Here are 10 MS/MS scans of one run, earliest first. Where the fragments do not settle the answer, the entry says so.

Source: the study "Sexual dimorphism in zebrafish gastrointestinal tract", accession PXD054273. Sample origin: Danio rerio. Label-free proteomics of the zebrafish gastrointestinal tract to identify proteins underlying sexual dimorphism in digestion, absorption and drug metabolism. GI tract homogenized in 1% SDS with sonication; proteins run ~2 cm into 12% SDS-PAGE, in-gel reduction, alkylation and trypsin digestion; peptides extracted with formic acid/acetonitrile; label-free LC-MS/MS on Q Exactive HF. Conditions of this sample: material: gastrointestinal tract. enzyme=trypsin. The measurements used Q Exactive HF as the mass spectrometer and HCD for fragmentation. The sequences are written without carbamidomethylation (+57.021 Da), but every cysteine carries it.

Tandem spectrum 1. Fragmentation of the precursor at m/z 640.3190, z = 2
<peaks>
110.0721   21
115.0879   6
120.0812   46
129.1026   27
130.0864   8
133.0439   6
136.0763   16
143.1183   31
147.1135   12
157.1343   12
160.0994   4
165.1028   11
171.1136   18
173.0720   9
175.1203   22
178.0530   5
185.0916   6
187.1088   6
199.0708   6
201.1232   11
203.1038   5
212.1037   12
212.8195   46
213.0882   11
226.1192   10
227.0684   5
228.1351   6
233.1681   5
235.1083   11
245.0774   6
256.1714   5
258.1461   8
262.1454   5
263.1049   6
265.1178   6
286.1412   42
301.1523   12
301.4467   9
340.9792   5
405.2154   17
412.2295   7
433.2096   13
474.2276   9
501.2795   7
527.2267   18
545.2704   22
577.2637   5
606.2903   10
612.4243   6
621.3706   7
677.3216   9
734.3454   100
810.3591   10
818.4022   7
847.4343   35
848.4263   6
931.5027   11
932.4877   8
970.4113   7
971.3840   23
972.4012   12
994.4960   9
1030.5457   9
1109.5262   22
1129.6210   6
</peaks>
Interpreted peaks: 734.3454 (y7), 120.0812 (immonium F), 286.1412 (b3), 847.4343 (y8), 143.1183 (a2), 175.1203 (y1), 1109.5262 (y10), 171.1136 (b2), 405.2154 (a4), 433.2096 (b4), 235.1083 (int(DF-CO)), 606.2903 (y5), 994.4960 (y9), 677.3216 (y6), 258.1461 (a3), 263.1049 (int(DF))
Leading candidate: AVDFIGASEQSR - very strong, 99%
Mods: none | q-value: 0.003 | Specificity: one end was not made by the enzyme

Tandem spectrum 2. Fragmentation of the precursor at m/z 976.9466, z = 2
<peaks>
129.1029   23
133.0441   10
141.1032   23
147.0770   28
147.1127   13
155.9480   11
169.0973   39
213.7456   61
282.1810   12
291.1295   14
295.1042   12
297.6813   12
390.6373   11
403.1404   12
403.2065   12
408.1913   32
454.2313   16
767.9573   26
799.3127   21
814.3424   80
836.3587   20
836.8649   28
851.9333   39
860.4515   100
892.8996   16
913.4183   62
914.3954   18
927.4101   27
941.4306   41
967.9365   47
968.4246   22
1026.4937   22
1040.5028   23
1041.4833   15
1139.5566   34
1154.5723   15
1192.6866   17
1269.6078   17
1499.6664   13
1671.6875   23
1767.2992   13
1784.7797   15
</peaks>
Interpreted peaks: 814.3424 (y7), 913.4183 (y8), 967.9365 (precursor-H2O 2+), 941.4306 (y17 2+), 169.0973 (b2), 1139.5566 (b11), 408.1913 (y3), 836.8649 (y15 2+ isotope), 927.4101 (b9), 1671.6875 (y15), 1040.5028 (b10), 129.1029 (y1-H2O), 141.1032 (a2), 1026.4937 (y9), 968.4246 (precursor-NH3 2+), 799.3127 (b8), 836.3587 (y15 2+), 1269.6078 (y11), 454.2313 (b5), 892.8996 (y16 2+), 1154.5723 (y10), 1784.7797 (y16), 147.1127 (y1), 1499.6664 (y13), 282.1810 (b3), 133.0441 (immonium C(cam))
Leading candidate: APLGDDDDKIVGGYECTK - very strong, 99%
Mods: only the fixed ones | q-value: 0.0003 | Specificity: one end was not made by the enzyme

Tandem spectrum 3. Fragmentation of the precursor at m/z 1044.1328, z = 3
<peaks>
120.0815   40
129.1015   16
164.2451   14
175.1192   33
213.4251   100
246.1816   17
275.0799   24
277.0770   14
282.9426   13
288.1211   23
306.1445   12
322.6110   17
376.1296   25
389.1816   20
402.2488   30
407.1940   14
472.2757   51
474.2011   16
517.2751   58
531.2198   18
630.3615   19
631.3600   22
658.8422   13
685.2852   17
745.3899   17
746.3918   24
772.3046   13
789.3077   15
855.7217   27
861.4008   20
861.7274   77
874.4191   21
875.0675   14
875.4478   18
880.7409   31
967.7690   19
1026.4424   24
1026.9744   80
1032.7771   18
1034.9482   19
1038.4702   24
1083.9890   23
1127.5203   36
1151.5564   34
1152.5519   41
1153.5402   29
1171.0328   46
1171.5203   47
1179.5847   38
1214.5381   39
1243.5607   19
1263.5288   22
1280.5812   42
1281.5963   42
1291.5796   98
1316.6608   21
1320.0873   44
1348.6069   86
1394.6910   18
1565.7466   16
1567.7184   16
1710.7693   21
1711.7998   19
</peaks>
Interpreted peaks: 1291.5796 (y24 2+), 1348.6069 (y26 2+), 1026.9744 (y18 2+), 472.2757 (y4), 1171.0328 (y21 2+), 1320.0873 (y25 2+), 120.0815 (immonium F), 1214.5381 (y22 2+), 1179.5847 (y11), 1127.5203 (y20 2+), 376.1296 (int(CSQ)), 1038.4702 (precursor-NH3 3+), 288.1211 (b3), 1083.9890 (y19 2+), 1316.6608 (y12), 531.2198 (b6-H2O), 685.2852 (b8-H2O), 246.1816 (y2), 474.2011 (b5-H2O), 129.1015 (y1-H2O), 658.8422 (y12 2+), 306.1445 (int(TGF))
Leading candidate: ETGFGGPGSSSNPCSQTYHGPSIHSEPEVK - strong, 90%
Mods: only the fixed ones | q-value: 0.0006 | Specificity: one end was not made by the enzyme

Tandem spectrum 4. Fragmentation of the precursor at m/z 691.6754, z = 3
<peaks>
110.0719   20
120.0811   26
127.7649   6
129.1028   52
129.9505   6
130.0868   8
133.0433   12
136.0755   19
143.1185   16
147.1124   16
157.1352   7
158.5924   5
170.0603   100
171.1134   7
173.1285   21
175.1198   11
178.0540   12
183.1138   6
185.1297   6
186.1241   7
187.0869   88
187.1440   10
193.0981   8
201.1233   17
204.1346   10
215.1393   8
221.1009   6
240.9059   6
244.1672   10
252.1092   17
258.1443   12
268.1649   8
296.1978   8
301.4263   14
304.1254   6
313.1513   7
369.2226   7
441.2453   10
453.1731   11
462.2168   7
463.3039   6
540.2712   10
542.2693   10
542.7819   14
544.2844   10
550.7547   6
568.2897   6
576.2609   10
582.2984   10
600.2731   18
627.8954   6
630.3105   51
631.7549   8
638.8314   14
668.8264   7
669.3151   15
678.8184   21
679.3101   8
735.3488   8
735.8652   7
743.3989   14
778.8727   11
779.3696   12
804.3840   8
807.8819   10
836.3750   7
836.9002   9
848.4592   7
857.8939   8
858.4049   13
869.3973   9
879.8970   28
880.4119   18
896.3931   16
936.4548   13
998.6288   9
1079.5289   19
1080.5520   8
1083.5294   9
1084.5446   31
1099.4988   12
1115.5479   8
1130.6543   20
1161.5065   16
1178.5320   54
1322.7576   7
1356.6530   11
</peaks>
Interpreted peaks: 879.8970 (y17 2+), 173.1285 (a2), 678.8184 (y13 2+), 110.0719 (immonium H), 201.1233 (b2), 936.4548 (y18 2+), 133.0433 (immonium C(cam)), 1099.4988 (y10), 779.3696 (y15 2+ isotope), 175.1198 (y1), 778.8727 (y15 2+), 1356.6530 (y13), 540.2712 (y5-NH3), 735.3488 (y14 2+), 296.1978 (b3-H2O), 369.2226 (y3), 462.2168 (y8-H2O 2+), 836.3750 (y16 2+), 183.1138 (b2-H2O)
Leading candidate: VTLSDSIGSLGTHCSTSPPR with an M+1 precursor - strong, 90%
Mods: only the fixed ones | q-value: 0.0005

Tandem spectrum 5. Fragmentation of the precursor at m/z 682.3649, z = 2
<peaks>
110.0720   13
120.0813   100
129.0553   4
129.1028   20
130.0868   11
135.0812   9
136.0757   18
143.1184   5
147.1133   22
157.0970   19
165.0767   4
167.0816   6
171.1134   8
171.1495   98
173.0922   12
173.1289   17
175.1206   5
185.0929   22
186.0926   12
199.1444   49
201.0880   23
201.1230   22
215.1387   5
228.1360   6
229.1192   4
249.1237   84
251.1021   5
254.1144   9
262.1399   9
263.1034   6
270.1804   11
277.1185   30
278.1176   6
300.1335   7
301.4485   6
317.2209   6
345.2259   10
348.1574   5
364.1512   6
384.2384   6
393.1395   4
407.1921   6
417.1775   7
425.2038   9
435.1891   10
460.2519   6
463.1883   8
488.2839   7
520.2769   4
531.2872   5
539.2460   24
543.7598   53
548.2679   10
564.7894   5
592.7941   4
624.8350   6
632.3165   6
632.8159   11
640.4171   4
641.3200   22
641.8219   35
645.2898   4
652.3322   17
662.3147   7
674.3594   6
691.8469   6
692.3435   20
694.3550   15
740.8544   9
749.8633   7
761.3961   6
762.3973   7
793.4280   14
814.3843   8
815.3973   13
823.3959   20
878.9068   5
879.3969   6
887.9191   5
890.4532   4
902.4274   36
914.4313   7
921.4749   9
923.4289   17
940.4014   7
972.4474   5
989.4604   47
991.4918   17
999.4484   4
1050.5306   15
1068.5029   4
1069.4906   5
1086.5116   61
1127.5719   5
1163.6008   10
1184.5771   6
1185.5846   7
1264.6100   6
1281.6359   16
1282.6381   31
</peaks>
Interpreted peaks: 201.1230 (b2), 136.0757 (immonium Y), 173.1289 (a2), 694.3550 (y6), 1050.5306 (y9), 793.4280 (y7), 1163.6008 (y10), 345.2259 (y3), 921.4749 (y8), 460.2519 (y4), 531.2872 (y5), 175.1206 (y1)
Leading candidate: TVIEQVYAN(+0.98)GIR - strong, 90%
Mods: deamidation on N9 | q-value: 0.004

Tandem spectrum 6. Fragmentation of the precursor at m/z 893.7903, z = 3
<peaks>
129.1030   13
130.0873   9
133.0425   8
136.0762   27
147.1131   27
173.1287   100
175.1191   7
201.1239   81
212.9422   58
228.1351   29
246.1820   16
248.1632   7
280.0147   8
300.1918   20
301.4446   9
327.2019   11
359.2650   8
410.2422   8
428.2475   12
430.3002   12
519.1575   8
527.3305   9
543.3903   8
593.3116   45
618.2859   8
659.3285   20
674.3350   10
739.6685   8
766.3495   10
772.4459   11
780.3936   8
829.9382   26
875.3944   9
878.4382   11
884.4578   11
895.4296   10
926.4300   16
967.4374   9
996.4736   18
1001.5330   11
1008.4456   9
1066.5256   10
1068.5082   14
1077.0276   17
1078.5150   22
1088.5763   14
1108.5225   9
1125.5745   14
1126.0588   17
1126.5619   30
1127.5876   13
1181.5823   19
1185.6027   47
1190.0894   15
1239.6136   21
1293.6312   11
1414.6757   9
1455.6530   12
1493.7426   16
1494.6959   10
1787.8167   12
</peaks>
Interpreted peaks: 173.1287 (a2), 201.1239 (b2), 1185.6027 (y11), 593.3116 (y11 2+), 1126.5619 (y20 2+ isotope), 228.1351 (int(VQ)), 147.1131 (y1), 136.0762 (immonium Y), 1239.6136 (y22 2+), 300.1918 (b3), 1181.5823 (y21-NH3 2+), 1126.0588 (y20 2+), 1493.7426 (b13), 246.1820 (y2), 1190.0894 (y21 2+), 1068.5082 (b19 2+), 1088.5763 (y10), 129.1030 (y1-H2O), 428.2475 (b4), 430.3002 (y4), 327.2019 (int(VVQ)), 772.4459 (y7), 1001.5330 (y9), 130.0873 (y1-NH3), 359.2650 (y3), 410.2422 (b4-H2O), 543.3903 (y5)
Leading candidate: TVVQVINHPNYNNPSNDNDIALVK with an M+1 precursor - very strong, 99%
Mods: none | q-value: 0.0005

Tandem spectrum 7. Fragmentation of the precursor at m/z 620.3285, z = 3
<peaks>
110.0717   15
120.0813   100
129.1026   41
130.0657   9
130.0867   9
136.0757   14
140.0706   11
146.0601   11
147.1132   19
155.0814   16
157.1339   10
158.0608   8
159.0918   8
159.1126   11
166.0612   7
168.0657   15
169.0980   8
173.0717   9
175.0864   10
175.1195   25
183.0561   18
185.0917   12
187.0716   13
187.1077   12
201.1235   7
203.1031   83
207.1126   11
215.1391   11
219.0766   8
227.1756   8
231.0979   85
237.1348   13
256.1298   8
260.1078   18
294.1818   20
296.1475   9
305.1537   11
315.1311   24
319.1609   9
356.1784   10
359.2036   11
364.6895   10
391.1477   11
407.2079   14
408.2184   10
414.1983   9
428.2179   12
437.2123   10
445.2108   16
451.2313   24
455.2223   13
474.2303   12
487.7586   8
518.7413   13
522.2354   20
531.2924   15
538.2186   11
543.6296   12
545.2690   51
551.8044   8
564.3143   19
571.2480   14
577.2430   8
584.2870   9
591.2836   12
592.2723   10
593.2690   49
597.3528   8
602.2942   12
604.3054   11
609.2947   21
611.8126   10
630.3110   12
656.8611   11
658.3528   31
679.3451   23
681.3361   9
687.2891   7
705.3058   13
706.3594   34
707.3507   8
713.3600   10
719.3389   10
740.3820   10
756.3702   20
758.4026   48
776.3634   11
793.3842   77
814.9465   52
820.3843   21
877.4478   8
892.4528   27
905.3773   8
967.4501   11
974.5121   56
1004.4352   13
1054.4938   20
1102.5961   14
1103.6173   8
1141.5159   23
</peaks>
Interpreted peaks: 120.0813 (immonium F), 231.0979 (b2), 203.1031 (a2), 974.5121 (y8), 814.9465 (y14 2+), 758.4026 (y13 2+), 129.1026 (y1-H2O), 315.1311 (int(GEQ)), 294.1818 (y2), 147.1132 (y1), 110.0717 (immonium H), 1102.5961 (y9), 428.2179 (int(LGEQ)), 543.6296 (y14 3+), 656.8611 (y11-NH3 2+), 681.3361 (int(PHFEGI)), 414.1983 (int(GEQV)), 130.0867 (y1-NH3), 487.7586 (y8 2+), 551.8044 (y9 2+)
Leading candidate: TELGEQVKPHFEGIFK - strong, 90%
Mods: none | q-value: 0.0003 | Specificity: one end was not made by the enzyme

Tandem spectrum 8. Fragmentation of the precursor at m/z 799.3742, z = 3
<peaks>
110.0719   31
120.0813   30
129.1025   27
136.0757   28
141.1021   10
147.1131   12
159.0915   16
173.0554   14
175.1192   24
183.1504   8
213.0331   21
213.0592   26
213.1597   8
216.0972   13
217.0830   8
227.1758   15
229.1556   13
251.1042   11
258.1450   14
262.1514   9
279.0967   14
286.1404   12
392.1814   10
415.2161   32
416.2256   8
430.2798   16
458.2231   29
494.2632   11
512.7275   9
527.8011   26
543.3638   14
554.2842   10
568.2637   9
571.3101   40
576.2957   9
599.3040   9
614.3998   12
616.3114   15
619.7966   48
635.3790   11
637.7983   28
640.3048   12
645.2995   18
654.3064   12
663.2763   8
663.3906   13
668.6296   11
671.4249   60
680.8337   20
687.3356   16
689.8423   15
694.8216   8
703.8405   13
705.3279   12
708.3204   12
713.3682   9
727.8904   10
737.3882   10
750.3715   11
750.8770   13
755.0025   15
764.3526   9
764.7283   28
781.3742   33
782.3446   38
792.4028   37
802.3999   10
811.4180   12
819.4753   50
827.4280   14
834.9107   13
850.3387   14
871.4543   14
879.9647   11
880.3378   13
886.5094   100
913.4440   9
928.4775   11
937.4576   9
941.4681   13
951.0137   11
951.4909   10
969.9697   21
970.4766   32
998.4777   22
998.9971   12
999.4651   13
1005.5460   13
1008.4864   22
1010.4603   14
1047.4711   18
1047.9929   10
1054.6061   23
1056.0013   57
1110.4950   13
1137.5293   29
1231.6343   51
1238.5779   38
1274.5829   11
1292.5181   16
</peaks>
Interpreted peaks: 1056.0013 (y21 2+), 1231.6343 (y11), 819.4753 (y7), 970.4766 (y19 2+ isotope), 110.0719 (immonium H), 120.0813 (immonium F), 175.1192 (y1), 998.4777 (y20 2+), 969.9697 (y19 2+), 1047.4711 (y21-NH3 2+), 616.3114 (y11 2+), 258.1450 (a3), 173.0554 (b2), 941.4681 (y18 2+), 834.9107 (y15 2+), 286.1404 (b3), 635.3790 (y5), 713.3682 (y13 2+)
Leading candidate: DGLN(+0.98)GGGGVQDGHPAEDPSVTLFR - strong, 90%
Mods: deamidation on N4

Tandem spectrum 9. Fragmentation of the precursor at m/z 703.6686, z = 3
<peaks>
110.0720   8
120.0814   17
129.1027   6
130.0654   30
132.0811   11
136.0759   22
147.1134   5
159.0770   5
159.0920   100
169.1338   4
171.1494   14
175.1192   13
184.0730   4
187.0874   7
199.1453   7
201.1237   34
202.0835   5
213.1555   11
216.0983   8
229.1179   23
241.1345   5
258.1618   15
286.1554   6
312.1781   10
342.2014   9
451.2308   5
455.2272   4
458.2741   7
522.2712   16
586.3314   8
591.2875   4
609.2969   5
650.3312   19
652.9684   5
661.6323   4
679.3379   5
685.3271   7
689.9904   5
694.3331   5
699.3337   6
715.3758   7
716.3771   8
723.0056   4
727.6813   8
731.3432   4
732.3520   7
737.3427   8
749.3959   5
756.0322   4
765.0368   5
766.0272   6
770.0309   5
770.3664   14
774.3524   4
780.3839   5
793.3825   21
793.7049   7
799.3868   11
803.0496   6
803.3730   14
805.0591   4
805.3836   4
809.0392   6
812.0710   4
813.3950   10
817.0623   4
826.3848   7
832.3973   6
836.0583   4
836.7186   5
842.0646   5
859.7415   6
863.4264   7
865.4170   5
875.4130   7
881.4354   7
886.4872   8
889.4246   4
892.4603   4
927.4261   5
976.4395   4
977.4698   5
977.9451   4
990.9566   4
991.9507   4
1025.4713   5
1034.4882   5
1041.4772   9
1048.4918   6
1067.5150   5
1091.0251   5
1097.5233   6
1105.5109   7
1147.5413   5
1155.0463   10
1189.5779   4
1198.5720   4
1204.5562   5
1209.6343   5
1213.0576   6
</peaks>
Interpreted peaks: 159.0920 (immonium W), 201.1237 (a2), 229.1179 (b2), 136.0759 (immonium Y), 650.3312 (y5), 522.2712 (y4), 175.1192 (y1), 813.3950 (y6), 342.2014 (b3), 1041.4772 (y8), 586.3314 (y5-CH4SO), 110.0720 (immonium H), 458.2741 (y4-CH4SO), 881.4354 (b8), 863.4264 (b8-H2O), 749.3959 (y6-CH4SO), 780.3839 (b7), 927.4261 (y7), 1067.5150 (b9), 591.2875 (b10 2+)
Leading candidate: DLLVSHDTWNNYQSM(+15.99)LR with an M+1 precursor - very strong, 99%
Mods: oxidation on M15 | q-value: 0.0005

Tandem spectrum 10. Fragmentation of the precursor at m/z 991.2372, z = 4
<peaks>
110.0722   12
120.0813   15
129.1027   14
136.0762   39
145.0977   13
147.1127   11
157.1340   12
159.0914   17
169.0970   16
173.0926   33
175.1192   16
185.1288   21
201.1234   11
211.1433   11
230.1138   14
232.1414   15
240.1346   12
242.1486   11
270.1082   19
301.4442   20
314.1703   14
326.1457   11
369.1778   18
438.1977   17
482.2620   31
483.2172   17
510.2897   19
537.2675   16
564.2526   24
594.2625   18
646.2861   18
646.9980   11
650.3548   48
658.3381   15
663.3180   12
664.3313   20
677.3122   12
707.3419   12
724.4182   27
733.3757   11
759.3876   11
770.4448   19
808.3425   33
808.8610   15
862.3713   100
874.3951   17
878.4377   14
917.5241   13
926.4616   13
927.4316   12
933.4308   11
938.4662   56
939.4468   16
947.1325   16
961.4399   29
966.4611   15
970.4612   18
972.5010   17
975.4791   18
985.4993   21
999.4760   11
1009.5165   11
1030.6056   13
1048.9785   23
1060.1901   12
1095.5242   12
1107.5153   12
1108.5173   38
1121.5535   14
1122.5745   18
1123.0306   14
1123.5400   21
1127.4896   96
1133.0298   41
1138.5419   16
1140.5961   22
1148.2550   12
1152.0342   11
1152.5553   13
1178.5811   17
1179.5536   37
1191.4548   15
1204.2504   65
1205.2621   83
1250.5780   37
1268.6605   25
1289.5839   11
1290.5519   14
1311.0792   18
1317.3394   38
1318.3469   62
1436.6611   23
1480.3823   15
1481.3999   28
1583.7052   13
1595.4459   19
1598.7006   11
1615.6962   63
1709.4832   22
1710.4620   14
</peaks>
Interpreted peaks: 1127.4896 (y9), 1615.6962 (y13), 1133.0298 (y20 2+), 136.0762 (immonium Y), 808.3425 (y13 2+), 482.2620 (int(PGDVL)), 724.4182 (b7), 1268.6605 (b12), 564.2526 (y9 2+), 1048.9785 (y18 2+), 1140.5961 (b11), 185.1288 (b2), 270.1082 (int(PGD)), 510.2897 (b5), 369.1778 (int(PGDV)), 594.2625 (y5), 438.1977 (int(PAPGD)), 159.0914 (immonium W), 175.1192 (y1), 537.2675 (int(PAPGDV)), 232.1414 (y2), 314.1703 (b3), 1290.5519 (y10), 157.1340 (a2), 707.3419 (y6), 326.1457 (int(PNN)), 1009.5165 (b10-H2O), 1598.7006 (y13-NH3)
Leading candidate: LAEPVTLSDTIQLGCVPAPGDVLPNNYPCYISGW(+31.99)GR - weak, 40%; or none of these - weak, 60%